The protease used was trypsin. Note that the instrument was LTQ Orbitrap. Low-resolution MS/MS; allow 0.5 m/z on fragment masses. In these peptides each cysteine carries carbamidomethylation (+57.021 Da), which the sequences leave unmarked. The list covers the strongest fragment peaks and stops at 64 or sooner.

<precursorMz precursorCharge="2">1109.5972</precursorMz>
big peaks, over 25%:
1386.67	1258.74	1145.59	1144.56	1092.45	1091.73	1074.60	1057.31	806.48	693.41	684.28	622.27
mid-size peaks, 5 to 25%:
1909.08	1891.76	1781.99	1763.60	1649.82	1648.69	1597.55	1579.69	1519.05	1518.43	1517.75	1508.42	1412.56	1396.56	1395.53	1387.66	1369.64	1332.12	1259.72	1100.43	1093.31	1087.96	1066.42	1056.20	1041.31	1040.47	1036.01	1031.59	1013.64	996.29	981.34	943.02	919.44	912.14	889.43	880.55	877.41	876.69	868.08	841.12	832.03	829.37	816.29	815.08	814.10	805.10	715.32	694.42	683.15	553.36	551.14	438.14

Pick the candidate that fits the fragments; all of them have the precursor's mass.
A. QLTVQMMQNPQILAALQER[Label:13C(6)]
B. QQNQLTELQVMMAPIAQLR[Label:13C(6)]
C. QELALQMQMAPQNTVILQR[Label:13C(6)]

A
How many b and y ions does each candidate match? 16 for A, 1 for B and 9 for C.

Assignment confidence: very high, 99%
Ion assignments: {"438.14": "y3", "551.14": "y4", "622.27": "y5", "693.41": "y6", "806.48": "y7", "919.44": "y8", "1144.56": "y10", "1258.74": "y11", "1386.67": "y12", "1517.75": "y13", "1648.69": "y14", "1074.60": "b9", "1412.56": "b12", "1909.08": "b17", "1369.64": "y12-17", "553.36": "b5-17", "683.15": "b6-18", "684.28": "b6-17", "1057.31": "b9-17", "1395.53": "b12-17", "1579.69": "b14-17", "1763.60": "b16-17", "1891.76": "b17-17", "1100.43": "prec-18^2", "694.42": "y6+i", "1145.59": "y10+i", "1259.72": "y11+i", "1387.66": "y12+i"}